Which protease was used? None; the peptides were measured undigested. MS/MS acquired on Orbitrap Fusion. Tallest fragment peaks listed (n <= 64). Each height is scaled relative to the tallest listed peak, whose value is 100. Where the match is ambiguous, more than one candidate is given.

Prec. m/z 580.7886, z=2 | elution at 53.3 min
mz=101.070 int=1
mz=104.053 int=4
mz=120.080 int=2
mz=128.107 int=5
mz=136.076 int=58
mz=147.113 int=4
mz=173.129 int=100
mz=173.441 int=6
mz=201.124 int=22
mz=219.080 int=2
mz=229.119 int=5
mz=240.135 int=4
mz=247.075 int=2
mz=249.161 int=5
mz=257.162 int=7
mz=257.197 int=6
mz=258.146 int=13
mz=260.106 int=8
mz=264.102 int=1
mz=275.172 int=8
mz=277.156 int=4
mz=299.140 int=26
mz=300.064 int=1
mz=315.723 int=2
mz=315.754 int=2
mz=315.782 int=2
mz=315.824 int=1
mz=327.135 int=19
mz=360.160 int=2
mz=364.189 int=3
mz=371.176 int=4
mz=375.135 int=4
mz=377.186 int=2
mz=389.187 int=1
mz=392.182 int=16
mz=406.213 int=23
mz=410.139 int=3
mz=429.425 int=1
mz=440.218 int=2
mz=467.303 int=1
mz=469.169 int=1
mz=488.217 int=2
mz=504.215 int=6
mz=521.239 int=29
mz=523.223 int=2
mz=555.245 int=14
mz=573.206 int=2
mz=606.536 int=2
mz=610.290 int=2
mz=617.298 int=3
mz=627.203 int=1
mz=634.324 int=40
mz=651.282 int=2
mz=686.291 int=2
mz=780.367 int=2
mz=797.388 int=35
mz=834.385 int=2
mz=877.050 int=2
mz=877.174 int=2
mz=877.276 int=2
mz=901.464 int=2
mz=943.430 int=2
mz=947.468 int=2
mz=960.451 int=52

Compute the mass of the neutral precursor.
From (m/z − 1.00728) × 2 we get 1159.563 Da.

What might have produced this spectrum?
{"SIYYIDMQK": 0.99}

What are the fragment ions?
147.113 y1; 275.172 y2; 406.213 y3; 521.239 y4; 634.324 y5; 797.388 y6; 960.451 y7; 201.124 b2; 364.189 b3; 257.162 y2-H2O; 258.146 y2-NH3; 389.187 y3-NH3; 504.215 y4-NH3; 617.298 y5-NH3; 780.367 y6-NH3; 943.430 y7-NH3; 173.129 a2; 219.080 internal DM-CO; 229.119 internal ID; 247.075 internal DM; 249.161 internal IY-CO; 260.106 internal MQ; 277.156 internal IY; 299.140 internal YY-CO; 327.135 internal YY; 360.160 internal IDM; 375.135 internal DMQ; 392.182 internal YID; 440.218 internal IYY; 488.217 internal IDMQ; 523.223 internal YIDM; 555.245 internal YYID; 101.070 imm. Q; 104.053 imm. M; 136.076 imm. Y

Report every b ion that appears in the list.
b2 and b3.

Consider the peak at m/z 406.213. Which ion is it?
m/z 406.213 is assigned as y3, that is, the last 3 residues (MQK), charge 1+.

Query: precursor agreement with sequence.
m/z calculated: 580.7864. Resulting error: +3.7 ppm.

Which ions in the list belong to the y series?
y1, y2, y3, y4, y5, y6 and y7.